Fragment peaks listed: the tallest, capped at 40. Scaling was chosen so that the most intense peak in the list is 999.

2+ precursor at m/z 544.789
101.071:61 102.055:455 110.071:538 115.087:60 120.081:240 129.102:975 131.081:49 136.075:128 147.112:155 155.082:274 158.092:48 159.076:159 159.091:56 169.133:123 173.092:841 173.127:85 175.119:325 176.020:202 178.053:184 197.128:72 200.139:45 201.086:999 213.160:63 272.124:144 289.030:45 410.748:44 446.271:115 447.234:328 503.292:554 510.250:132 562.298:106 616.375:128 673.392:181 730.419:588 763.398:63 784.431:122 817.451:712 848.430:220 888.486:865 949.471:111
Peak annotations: {"immonium E": 102.055, "internal AS-CO": 131.081, "y1-NH3": 158.092, "internal AS": 159.076, "a2": 173.092, "y1": 175.119, "b2": 201.086, "b3": 272.124, "y4": 446.271, "y5": 503.292, "y6": 616.375, "y7": 673.392, "y8": 730.419, "y9": 817.451, "y10": 888.486}
Proposed sequence: AEASGGLGGLTR
ID confidence: 99%
Share of listed intensity explained: 58%
Cleavages seen: 8 of 11
Organism: Homo sapiens
Measured neutral mass: 1087.563 Da
Order not fixed by the main ion series: A1-E2, G9-T11

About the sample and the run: The sample under study is from Homo sapiens. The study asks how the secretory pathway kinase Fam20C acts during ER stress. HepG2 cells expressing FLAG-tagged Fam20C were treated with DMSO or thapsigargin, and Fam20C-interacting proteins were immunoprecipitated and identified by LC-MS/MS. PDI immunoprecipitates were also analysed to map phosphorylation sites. Recorded for this sample: strain: HepG2; material: cells; genotype: FLAG-tagged Fam20C overexpression; extract: anti-FLAG immunoprecipitation, in-gel digest. The proteins underwent trypsin digestion. Run on Q Exactive, fragmented with HCD.